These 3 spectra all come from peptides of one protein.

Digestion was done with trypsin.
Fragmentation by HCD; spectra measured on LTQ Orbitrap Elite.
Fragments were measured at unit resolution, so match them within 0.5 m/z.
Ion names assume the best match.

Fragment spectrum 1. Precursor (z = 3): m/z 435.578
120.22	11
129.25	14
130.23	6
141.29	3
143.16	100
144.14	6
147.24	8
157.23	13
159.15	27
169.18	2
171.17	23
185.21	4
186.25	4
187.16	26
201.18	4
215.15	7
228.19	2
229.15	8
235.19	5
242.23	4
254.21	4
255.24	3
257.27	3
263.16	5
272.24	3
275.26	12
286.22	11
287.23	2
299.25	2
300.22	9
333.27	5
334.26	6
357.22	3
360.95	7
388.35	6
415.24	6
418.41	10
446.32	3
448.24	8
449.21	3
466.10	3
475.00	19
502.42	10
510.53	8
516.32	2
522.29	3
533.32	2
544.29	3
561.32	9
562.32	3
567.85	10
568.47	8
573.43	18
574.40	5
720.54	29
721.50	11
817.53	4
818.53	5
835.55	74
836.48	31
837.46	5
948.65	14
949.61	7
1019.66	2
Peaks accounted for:
147.24	y1 +K
275.26	y2 +K
388.35	y3 +L
502.42	y4 +N
573.43	y5 +A
720.54	y6 +F
360.95	y6 2+
835.55	y7 +D
418.41	y7 2+
948.65	y8 +I
475.00	y8 2+
1019.66	y9 +A
510.53	y9 2+
567.85	y10 2+ +D
171.17	b2 +AV
286.22	b3 +D
357.22	b4 +A
257.27	y2-H2O
817.53	y7-H2O
818.53	y7-NH3
143.16	a2
129.25	y1-H2O or y2-H2O 2+
120.22	immonium F
574.40	y5 isotope
721.50	y6 isotope
836.48	y7 isotope
949.61	y8 isotope
Rank 1: AVDAIDFANLKK, probability 99%

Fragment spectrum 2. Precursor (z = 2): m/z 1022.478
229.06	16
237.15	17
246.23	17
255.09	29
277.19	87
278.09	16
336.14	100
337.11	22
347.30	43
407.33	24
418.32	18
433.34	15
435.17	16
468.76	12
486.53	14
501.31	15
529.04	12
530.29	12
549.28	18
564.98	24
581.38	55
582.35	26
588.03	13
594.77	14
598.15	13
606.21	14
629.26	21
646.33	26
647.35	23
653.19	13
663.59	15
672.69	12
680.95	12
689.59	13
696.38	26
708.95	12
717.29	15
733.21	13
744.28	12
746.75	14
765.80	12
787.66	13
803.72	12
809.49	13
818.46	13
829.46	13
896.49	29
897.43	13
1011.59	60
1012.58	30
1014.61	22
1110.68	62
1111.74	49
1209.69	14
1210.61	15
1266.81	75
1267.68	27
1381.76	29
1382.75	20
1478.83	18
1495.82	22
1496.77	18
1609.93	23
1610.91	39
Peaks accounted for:
246.23	y2 +VK
347.30	y3 +T
418.32	y4 +A
581.38	y5 +Y
696.38	y6 +D
809.49	y7 +I
896.49	y8 +S
1011.59	y9 +D
1110.68	y10 +V
1209.69	y11 +V
1266.81	y12 +G
1381.76	y13 +D
1495.82	y14 +N
1609.93	y15 +N
336.14	b3 +YGD
435.17	b4 +V
549.28	b5 +N
646.33	b6-NH3
818.46	b8-NH3
407.33	a4
582.35	y5 isotope
897.43	y8 isotope
1012.58	y9 isotope
1111.74	y10 isotope
1267.68	y12 isotope
1382.75	y13 isotope
1496.77	y14 isotope
Rank 1: YGDVNNDGVVDSIDYATVK, probability 99%

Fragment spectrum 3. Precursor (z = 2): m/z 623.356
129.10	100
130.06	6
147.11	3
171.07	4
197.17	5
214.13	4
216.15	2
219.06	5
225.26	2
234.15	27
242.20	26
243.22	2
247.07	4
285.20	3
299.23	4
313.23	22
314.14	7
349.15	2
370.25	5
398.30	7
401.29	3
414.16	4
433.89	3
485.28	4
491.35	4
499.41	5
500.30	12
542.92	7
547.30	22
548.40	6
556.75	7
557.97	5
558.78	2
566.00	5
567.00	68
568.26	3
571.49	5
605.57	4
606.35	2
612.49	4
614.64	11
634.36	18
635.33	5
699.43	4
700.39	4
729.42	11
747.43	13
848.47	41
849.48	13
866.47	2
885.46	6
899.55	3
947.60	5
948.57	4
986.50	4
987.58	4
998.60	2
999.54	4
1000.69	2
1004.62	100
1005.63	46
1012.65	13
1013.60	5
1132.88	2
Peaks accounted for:
147.11	y1 +K
234.15	y2 +S
349.15	y3 +D
547.30	y5 +PT
634.36	y6 +S
747.43	y7 +L
848.47	y8 +T
947.60	y9 +V
1004.62	y10 +G
567.00	y11 2+ +K
242.20	b2 +IK
299.23	b3 +G
398.30	b4 +V
499.41	b5 +T
612.49	b6 +L
699.43	b7 +S
1012.65	b10 +PTD
129.10	y1-H2O
216.15	y2-H2O
729.42	y7-H2O
986.50	y10-H2O
225.26	b2-NH3
214.13	a2
370.25	a4
614.64	precursor-H2O 2+
548.40	y5 isotope
635.33	y6 isotope
849.48	y8 isotope
948.57	y9 isotope
1005.63	y10 isotope
1013.60	b10 isotope
Rank 1: IKGVTLSPTDSK, probability 99%

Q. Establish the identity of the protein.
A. cellulase (Ccel_0286, B8I593, Ruminiclostridium cellulolyticum).

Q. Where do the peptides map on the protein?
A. YGDVNNDGVVDSIDYATVK (36-54), AVDAIDFANLKK (76-87), IKGVTLSPTDSK (291-302).

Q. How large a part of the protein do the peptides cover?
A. Together they cover 43 out of 308 residues (14%).